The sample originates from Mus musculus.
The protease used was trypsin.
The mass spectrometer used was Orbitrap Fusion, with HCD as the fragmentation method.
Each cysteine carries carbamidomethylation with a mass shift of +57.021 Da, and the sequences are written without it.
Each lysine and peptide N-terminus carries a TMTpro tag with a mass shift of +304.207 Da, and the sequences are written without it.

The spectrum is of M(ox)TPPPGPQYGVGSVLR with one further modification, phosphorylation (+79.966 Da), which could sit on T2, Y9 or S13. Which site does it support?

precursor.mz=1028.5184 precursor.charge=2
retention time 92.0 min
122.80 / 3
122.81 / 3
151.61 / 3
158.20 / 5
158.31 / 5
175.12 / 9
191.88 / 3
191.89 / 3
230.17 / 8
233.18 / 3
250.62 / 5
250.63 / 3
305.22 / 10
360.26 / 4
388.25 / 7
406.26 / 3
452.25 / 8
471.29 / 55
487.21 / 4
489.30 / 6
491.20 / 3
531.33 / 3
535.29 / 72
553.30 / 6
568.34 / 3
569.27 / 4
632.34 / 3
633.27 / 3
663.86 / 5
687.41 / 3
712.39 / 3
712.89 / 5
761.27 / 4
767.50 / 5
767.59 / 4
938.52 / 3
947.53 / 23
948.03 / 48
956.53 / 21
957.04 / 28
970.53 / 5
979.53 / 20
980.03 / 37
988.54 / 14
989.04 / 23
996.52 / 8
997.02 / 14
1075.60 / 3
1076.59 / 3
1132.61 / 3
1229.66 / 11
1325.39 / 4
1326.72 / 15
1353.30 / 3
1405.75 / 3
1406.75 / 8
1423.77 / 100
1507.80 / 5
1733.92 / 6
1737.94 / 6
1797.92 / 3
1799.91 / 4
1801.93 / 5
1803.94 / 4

Modification site T2, peptide M(ox)T(ph)PPPGPQYGVGSVLR. Judged by y12 at 1229.66, y13 at 1326.72 and y14 at 1423.77, the fit is to T2 and not to Y9. Take y12 at 1229.66, y13 at 1326.72 and y14 at 1423.77: this evidence fits T2 and not S13.

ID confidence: near certain, 99%
Peak identities: y1 (175.12), tag ion (305.22), b1 (452.25), y5 (531.33), b2-H3PO4 (535.29), b2-CH4SO (569.27), b3-H3PO4 (632.34), b2 (633.27), y13²⁺ (663.86), y7 (687.41), y14²⁺ (712.39), y14²⁺ 13C (712.89), p-H3PO4²⁺ (979.53), p-H3PO4²⁺ 13C (980.03), p-CH4SO²⁺ (996.52), p-CH4SO²⁺ 13C (997.02), y10 (1075.60), y10 13C (1076.59), y11 (1132.61), y12 (1229.66), y13 (1326.72), y14-H2O (1405.75), y14-NH3 (1406.75), y14 (1423.77)